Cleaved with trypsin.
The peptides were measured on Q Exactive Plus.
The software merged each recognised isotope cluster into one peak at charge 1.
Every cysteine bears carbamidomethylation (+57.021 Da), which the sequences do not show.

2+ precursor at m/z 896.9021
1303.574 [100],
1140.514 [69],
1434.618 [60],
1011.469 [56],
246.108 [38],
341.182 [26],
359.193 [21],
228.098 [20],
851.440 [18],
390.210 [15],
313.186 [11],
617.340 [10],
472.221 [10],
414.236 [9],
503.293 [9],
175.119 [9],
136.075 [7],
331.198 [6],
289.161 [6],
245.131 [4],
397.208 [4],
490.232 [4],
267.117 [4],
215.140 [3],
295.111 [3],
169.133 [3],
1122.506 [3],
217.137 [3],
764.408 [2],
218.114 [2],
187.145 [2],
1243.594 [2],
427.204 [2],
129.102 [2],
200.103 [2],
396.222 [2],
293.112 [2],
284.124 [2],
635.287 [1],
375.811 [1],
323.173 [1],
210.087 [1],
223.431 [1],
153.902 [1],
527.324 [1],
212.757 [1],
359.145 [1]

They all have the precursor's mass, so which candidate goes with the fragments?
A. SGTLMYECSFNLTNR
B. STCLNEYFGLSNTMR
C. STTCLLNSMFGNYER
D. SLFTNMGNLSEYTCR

A: SGTLMYECSFNLTNR. Per candidate, the matched b and y ions number 14 for A, 1 for B, 1 for C and 1 for D.

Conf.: secure, 99%
Labelled peaks: imm Y = 136.075 | y1 = 175.119 | int(TL-CO) = 187.145 | int(TL) = 215.140 | int(LM-CO) = 217.137 | a3 = 218.114 | b3-H2O = 228.098 | int(LM) = 245.131 | b3 = 246.108 | int(MY-CO) = 267.117 | y2 = 289.161 | int(YE) = 293.112 | int(MY) = 295.111 | a4 = 331.198 | b4-H2O = 341.182 | b4 = 359.193 | y3 = 390.210 | b5-H2O = 472.221 | b5 = 490.232 | y4 = 503.293 | y5 = 617.340 | b6-H2O = 635.287 | y6 = 764.408 | y7 = 851.440 | y8 = 1011.469 | y9-H2O = 1122.506 | y9 = 1140.514 | y10 = 1303.574 | y11 = 1434.618